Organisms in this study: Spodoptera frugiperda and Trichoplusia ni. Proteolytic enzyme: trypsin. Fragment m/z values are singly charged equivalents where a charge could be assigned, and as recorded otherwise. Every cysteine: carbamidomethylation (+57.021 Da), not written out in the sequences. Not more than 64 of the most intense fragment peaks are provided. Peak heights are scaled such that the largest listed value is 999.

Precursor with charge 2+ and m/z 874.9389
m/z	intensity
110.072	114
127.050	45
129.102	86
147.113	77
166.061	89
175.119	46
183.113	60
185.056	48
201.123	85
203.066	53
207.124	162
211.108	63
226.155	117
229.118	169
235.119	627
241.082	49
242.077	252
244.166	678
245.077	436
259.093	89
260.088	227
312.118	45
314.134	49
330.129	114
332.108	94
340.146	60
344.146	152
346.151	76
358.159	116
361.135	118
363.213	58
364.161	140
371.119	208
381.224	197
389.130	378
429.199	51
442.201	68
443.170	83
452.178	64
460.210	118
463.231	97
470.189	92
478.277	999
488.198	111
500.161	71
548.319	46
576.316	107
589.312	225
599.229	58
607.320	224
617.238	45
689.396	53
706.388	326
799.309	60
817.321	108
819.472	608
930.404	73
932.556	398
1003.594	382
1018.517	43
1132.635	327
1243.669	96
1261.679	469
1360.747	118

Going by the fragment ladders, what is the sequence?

The precursor, m/z 874.9389 with charge state 2+, has neutral mass 1747.863 Da.

y series, reading in from the C-terminus, initial value water plus a proton (19.018):
y1 147.113: +128.095 = K
y2 244.166: +97.053 = P
y3 381.224: +137.058 = H
y4 478.277: +97.053 = P
y5 607.320: +129.043 = E
y6 706.388: +99.068 = V
y7 819.472: +113.084 = L/I
y8 932.556: +113.084 = L/I
y9 1003.594: +71.038 = A
y10 1132.635: +129.041 = E
y11 1261.679: +129.044 = E
y12 1360.747: +99.068 = V
Last y ion to MH+: 388.12 = residues not identified by this step

b ladder, starting at 1.007 for a proton, read from the N-terminus:
b(n) 260.088: +259.081 = perhaps C(+57.02) + V, or M + Q (order unknown)
b(n) 389.130: +129.042 = E
b(n) 488.198: +99.068 = V
b(n) 617.238: +129.040 = E
b(n) 817.321: +200.083 = perhaps A + E (order unknown)
b(n) 930.404: +113.083 = L/I

Putting the steps together: (259.081 Da)EVEEALLVEPHPK. This is not a full sequence. Read L as L or I.

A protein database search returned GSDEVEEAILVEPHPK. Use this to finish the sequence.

Gap 259.081 -> GSD (259.080)
Calculated mass 1747.863 Da; observed 1747.863 Da.

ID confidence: firm, 99%
Annotation: 478.28 [y4] | 244.17 [y2] | 235.12 [internal PH] | 819.47 [y7] | 1261.68 [y11] | 245.08 [internal DE] | 932.56 [y8] | 1003.59 [y9] | 389.13 [b4] | 1132.64 [y10] | 706.39 [y6] | 242.08 [b3-18] | 260.09 [b3] | 589.31 [y5-18] | 607.32 [y5] | 371.12 [b4-18] | 381.22 [y3] | 229.12 [internal EV] | 207.12 [internal PH-28] | 344.15 [internal DEV] | 364.16 [internal EPH] | 1360.75 [y12] | 361.14 [a4] | 226.16 [y2-18] | 358.16 [internal EVE] | 330.13 [internal EEA] | 110.07 [imm(H)] | 488.20 [b5] | 817.32 [b8] | 463.23 [internal VEPH] | 1243.67 [y11-18] | 332.11 [internal SDE] | 470.19 [b5-18] | 259.09 [internal EE] | 129.10 [y1-18] | 201.12 [internal EV-28] | 147.11 [y1] | 346.15 [internal EPH-18] | 930.40 [b9] | 211.11 [internal EV-18] | 799.31 [b8-18] | 363.21 [y3-18] | 599.23 [b6-18] | 203.07 [internal SD] | 429.20 [internal VEEA] | 241.08 [internal EE-18] | 185.06 [internal SD-18] | 617.24 [b6] | 312.12 [internal EEA-18] | 127.05 [b2-18]